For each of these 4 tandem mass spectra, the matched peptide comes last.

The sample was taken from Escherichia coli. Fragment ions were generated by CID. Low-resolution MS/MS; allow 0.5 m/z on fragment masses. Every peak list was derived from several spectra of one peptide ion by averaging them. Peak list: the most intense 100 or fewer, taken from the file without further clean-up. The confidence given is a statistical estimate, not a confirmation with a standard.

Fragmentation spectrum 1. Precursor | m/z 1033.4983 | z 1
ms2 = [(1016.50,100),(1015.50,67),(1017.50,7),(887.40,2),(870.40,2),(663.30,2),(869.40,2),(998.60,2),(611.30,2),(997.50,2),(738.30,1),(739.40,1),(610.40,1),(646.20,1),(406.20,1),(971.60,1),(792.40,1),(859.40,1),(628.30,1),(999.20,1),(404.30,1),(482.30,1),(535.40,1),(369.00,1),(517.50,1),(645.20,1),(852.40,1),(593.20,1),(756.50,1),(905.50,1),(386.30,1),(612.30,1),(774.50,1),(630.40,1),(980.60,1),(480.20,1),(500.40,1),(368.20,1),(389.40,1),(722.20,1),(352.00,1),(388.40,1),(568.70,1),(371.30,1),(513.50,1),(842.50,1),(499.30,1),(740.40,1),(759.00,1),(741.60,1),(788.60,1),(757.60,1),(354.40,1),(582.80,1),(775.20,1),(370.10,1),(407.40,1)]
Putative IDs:
- QLEQEQMK: 90%
Calculated monoisotopic mass: 1032.4910 Da | Matched intensity: 82% | Species: Escherichia coli
Fragment annotation:
y5	663.30
b7-H2O	869.40
b7-NH3	870.40
prec-H2O	1015.50
prec-NH3	1016.50

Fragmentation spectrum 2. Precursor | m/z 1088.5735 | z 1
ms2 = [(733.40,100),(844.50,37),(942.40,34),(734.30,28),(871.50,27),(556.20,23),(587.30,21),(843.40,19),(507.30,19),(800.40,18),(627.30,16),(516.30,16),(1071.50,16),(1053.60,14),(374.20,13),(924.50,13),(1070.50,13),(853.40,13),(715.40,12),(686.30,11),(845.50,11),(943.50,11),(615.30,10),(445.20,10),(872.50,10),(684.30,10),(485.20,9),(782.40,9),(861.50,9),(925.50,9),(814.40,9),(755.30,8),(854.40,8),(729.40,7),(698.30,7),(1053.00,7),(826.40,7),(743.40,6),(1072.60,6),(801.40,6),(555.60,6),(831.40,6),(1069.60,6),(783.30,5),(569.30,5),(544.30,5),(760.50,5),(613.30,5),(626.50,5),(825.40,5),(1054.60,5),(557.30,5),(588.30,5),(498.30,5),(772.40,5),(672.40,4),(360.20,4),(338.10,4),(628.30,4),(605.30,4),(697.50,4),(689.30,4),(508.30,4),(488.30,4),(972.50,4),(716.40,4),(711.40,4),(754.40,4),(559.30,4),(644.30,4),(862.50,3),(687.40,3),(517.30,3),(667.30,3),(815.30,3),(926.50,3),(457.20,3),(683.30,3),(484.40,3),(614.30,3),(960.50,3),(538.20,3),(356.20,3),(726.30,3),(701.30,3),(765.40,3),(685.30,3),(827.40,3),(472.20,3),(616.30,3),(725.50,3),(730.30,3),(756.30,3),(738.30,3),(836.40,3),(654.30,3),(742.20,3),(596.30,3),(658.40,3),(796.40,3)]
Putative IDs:
- VQQPEFAAAK: 99%
Calculated monoisotopic mass: 1087.5662 Da | Matched intensity: 49% | Species: Escherichia coli
Fragment annotation:
y5	507.30
y5 M+1	508.30
y7-H2O	715.40
y7-H2O M+1	716.40
y7	733.40
y7 M+1	734.30
b7-H2O	782.40
b7-H2O M+1	783.30
b7	800.40
b7 M+1	801.40
a8 or y8-H2O	843.40
y8-NH3	844.50
y8-NH3 M+1	845.50
b8-H2O	853.40
b8-H2O M+1	854.40
y8	861.50
y8 M+1	862.50
b8	871.50
b8 M+1	872.50
b9-H2O	924.50
b9-H2O M+1	925.50
b9	942.40
b9 M+1	943.50
prec-H2O	1070.50

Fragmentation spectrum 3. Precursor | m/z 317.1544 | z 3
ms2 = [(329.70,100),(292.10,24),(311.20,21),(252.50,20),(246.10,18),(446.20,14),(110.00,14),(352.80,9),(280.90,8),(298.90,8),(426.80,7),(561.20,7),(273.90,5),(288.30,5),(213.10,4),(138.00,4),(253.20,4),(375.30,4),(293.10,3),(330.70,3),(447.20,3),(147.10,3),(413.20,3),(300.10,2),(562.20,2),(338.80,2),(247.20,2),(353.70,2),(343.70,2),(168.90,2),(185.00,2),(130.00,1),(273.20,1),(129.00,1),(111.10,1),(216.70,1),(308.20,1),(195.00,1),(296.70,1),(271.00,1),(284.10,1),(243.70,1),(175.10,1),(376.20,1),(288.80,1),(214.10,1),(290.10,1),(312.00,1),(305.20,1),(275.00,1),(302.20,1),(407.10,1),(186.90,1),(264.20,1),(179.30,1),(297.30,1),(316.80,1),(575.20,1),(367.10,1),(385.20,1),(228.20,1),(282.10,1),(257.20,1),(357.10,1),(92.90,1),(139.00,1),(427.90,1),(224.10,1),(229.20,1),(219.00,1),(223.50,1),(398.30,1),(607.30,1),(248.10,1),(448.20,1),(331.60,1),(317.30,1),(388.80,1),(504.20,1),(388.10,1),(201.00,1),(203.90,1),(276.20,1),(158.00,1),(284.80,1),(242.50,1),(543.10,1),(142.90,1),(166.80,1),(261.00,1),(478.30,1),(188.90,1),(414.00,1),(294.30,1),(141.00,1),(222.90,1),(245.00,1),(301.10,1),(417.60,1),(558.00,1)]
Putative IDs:
- PGHPDAEAR: 99%
Calculated monoisotopic mass: 948.4413 Da | Matched intensity: 74% | Species: Escherichia coli
Fragment annotation:
H immonium	110.00
y2	246.10
b5++	252.50
y5++	280.90
b6++	288.30
b3	292.10
prec-H2O+++	311.20
y6++	329.70
b7++	352.80
y3	375.30
y3 M+1	376.20
y8++	426.80
y4	446.20
y4 M+1	447.20
y5	561.20
y5 M+1	562.20

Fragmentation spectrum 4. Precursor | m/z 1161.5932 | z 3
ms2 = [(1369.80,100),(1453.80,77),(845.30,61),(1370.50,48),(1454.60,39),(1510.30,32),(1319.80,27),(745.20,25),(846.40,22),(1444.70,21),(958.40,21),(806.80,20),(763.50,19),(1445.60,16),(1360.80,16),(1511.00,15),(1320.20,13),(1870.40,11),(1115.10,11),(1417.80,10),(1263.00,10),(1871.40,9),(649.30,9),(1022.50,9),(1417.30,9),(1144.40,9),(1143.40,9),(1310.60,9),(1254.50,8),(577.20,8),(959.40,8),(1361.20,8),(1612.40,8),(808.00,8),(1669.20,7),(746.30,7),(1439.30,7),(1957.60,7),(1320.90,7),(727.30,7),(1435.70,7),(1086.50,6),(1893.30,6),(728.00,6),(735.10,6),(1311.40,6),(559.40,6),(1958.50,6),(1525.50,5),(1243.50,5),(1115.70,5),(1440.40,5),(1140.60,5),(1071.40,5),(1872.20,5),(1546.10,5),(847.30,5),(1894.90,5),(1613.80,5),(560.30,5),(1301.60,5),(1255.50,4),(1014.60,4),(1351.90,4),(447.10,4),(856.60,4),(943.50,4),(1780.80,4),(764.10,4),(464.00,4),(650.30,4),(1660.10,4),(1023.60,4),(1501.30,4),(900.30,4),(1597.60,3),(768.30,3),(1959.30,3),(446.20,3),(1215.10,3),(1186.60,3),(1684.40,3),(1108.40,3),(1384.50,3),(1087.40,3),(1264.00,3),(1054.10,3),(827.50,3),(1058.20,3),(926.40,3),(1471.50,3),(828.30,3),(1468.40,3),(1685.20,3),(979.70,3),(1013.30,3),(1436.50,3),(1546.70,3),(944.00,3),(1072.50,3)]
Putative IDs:
- QTYALPAPPDLSGGAGTSSVSGPQGDILPVSNSTLK: 99%
Calculated monoisotopic mass: 3481.7577 Da | Matched intensity: 58% | Species: Escherichia coli
Fragment annotation:
b4-NH3	447.10
b4	464.00
b5	577.20
y6	649.30
y6 M+1	650.30
b7-H2O	727.30
b7	745.20
b7 M+1	746.30
y15++	763.50
y16++	806.80
y8	845.30
y8 M+1	846.40
y19++	943.50
y9	958.40
y9 M+1	959.40
y21++	1022.50
y22++	1058.20
y10	1071.40
y10 M+1	1072.50
y23++	1086.50
y24++	1115.10
y11	1186.60
y26++	1215.10
y12	1243.50
b12	1254.50
b12 M+1	1255.50
b27++	1263.00
b28-H2O++	1310.60
b28++	1319.80
y29-H2O++	1360.80
y29++	1369.80
b30++	1417.80
y31-H2O++	1444.70
y31++	1453.80
y32++	1510.30
b17	1597.60